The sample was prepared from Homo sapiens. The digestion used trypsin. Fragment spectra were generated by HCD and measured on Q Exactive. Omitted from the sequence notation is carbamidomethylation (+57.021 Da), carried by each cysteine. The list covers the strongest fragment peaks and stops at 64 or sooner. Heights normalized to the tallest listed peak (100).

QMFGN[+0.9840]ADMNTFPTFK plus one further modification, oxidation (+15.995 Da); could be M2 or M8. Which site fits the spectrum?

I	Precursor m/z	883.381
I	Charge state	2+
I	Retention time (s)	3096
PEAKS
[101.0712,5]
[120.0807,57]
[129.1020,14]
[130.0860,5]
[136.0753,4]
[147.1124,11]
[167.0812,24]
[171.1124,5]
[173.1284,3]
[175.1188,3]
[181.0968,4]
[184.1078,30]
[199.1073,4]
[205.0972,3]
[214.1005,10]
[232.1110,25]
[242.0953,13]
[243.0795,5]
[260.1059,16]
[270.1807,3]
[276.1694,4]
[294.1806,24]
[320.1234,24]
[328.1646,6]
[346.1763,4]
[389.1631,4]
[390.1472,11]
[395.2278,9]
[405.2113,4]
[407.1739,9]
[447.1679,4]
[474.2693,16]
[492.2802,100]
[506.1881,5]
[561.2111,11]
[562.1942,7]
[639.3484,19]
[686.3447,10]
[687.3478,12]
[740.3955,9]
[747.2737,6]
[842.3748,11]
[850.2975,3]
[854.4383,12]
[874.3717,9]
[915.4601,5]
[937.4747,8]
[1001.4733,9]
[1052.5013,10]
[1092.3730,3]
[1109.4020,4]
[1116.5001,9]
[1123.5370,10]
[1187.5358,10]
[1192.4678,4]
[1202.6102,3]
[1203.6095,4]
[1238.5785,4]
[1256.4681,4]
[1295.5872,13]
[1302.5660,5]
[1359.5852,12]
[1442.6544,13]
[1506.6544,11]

The peptide is QMFGN[+0.9840]ADM[+15.9949]NTFPTFK; the site is M8. The assignment to M8 agrees with b2 at 260.1059, y12 at 1359.5852 and y13 at 1506.6544, while the assignment to M2 does not.

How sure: 99%
Explained peaks:
* 492.2802 = y4
* 120.0807 = F immonium
* 232.1110 = a2
* 320.1234 = internal FGN[+0.9840]
* 294.1806 = y2
* 639.3484 = y5
* 474.2693 = y4-H2O
* 260.1059 = b2
* 129.1020 = y1-H2O
* 1442.6544 = y13-CH4SO
* 1295.5872 = y12-CH4SO
* 242.0953 = b2-H2O
* 1359.5852 = y12
* 854.4383 = y7
* 147.1124 = y1
* 1506.6544 = y13
* 390.1472 = b3-NH3
* 561.2111 = b5-H2O
* 1123.5370 = y10-CH4SO
* 1187.5358 = y10
* 1052.5013 = y9-CH4SO
* 740.3955 = y6
* 1116.5001 = y9
* 395.2278 = y3
* 874.3717 = precursor-H2O++
* 407.1739 = b3
* 1001.4733 = y8
* 937.4747 = y8-CH4SO
* 562.1942 = b5-NH3
* 747.2737 = b7-H2O
* 328.1646 = internal TFP-H2O
* 130.0860 = y1-NH3
* 171.1124 = internal PT-CO
* 1302.5660 = y11
* 101.0712 = a1
* 243.0795 = b2-NH3
* 447.1679 = b4-NH3
* 181.0968 = internal PT-H2O
* 199.1073 = internal PT
* 1256.4681 = b11-H2O
* 389.1631 = b3-H2O
* 276.1694 = y2-H2O
* 346.1763 = internal TFP
* 1109.4020 = b10-H2O
* 205.0972 = internal FG